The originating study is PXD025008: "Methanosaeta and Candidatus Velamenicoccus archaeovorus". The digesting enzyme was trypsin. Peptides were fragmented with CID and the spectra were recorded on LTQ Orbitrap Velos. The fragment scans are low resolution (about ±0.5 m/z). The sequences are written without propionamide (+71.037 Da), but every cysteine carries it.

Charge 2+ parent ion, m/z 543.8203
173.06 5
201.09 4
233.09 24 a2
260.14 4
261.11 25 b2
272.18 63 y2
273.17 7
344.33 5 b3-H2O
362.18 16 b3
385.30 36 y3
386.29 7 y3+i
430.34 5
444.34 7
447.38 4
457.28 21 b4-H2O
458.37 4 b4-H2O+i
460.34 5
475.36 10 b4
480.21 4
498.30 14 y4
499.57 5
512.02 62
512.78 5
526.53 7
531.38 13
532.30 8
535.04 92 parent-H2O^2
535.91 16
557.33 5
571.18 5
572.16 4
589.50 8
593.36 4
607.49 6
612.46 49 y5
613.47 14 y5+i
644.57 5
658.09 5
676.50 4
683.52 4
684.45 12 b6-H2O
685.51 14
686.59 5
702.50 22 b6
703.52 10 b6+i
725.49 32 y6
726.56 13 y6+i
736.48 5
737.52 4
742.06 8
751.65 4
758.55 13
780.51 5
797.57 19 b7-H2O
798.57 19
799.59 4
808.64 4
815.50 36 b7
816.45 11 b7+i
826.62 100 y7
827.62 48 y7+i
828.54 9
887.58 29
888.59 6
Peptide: M[Oxidation]ITINLLPR (99%)
Monoisotopic mass: 1085.6267 Da
Intensity explained: 67%
Bonds covered: 6 of 8
Order taken from the database: M1-I2, P8-R9